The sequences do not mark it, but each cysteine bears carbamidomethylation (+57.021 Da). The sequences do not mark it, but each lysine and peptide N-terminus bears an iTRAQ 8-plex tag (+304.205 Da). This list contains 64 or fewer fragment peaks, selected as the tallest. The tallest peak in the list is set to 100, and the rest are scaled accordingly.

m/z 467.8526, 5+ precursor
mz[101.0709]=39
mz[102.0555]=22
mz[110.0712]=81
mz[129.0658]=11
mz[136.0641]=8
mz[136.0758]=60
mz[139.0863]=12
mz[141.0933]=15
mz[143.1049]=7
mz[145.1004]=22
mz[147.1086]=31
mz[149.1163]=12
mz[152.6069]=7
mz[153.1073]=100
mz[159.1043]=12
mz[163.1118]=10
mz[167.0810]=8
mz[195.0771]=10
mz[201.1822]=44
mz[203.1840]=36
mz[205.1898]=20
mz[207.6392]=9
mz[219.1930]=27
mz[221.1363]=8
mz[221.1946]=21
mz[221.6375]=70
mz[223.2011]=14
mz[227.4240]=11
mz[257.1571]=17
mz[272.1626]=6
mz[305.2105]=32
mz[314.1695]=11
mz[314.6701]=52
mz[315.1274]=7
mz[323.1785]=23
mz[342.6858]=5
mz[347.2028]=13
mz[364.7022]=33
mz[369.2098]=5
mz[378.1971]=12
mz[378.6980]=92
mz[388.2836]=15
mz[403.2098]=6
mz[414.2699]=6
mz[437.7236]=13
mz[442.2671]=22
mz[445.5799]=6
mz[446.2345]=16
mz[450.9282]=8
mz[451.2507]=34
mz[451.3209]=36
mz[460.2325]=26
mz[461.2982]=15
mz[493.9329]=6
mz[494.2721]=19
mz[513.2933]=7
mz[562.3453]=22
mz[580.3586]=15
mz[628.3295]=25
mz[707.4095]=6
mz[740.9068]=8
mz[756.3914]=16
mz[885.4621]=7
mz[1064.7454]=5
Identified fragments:
451.3209 y1+
580.3586 y2+
442.2671 b1+
221.6375 b1++
257.1571 b2++
628.3295 b3+
314.6701 b3++
756.3914 b4+
378.6980 b4++
460.2325 b5++
451.2507 b6+++
740.9068 b7++
494.2721 b7+++
562.3453 y2-H2O+
414.2699 a1+
315.1274 ADQ internal
101.0709 imm(Q)
102.0555 imm(E)
110.0712 imm(H)
136.0758 imm(Y)
305.2105 whole tag
Ranking: {"HADQYKEQM[Oxidation]EK": "99%"}
Modifications: oxidation on M9
Molecular formula: C80[13C]21H163N26[15N]3O31S
Monoisotopic mass: 2334.2406 Da
Mass error: -6.0 ppm
Matched intensity: 51%
Cleavages seen: 9 of 10
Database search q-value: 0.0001
Precursor neutral mass: 2334.227 Da
Order not shown by the fragments: Q8-M9

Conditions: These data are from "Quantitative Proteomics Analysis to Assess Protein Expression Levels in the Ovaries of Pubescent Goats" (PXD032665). Biological source: Capra hircus. Sample details: strain: Anhui white goat; material: ovary; itraq mix: prepubertal and pubertal ovaries. Proteolytic enzyme: trypsin. Recorded on Q Exactive HF.